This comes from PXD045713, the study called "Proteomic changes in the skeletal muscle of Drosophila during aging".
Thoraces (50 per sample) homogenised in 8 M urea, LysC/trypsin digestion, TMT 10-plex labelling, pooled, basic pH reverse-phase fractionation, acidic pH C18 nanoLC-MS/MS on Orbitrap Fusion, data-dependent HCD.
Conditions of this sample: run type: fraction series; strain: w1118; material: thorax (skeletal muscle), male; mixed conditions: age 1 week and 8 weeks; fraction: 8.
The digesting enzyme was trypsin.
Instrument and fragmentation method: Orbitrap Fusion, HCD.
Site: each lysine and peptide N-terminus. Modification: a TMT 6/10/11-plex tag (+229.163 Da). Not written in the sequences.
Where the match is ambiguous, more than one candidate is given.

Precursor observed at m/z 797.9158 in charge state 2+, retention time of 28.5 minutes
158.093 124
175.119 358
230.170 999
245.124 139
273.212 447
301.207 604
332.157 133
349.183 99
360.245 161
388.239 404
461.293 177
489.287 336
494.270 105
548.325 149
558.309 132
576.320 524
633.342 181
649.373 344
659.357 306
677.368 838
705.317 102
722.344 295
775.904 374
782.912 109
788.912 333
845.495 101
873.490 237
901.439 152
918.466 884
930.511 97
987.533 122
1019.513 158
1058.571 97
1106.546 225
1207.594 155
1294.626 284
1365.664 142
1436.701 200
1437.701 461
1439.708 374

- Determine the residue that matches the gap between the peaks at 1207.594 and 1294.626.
  The gap amounts to 87.032; the matching residue is serine (S) at residue mass 87.032.

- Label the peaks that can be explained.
    158.093 y1-NH3
  175.119 y1
  230.170 whole tag
  245.124 y2-NH3
  273.212 a1
  301.207 b1
  332.157 y3-NH3
  349.183 y3
  360.245 a2
  388.239 b2
  461.293 a3
  489.287 b3
  548.325 a4
  558.309 b4-H2O
  576.320 b4
  649.373 a5
  659.357 b5-H2O
  677.368 b5
  705.317 y8-NH3
  722.344 y8
  788.912 precursor-H2O++
  845.495 a7
  873.490 b7
  901.439 y10-NH3
  918.466 y10
  930.511 b8
  987.533 b9
  1019.513 y11
  1058.571 b10
  1106.546 y12
  1207.594 y13
  1294.626 y14

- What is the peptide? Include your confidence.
  ASTSTPVGGASTSSR
Confidence: very high, 99%

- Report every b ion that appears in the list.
  b1, b2, b3, b4, b5, b7, b8, b9 and b10.

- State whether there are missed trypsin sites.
  Zero missed sites.

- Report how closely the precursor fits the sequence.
  Calculation gives m/z 797.9153, hence an error of +0.6 ppm.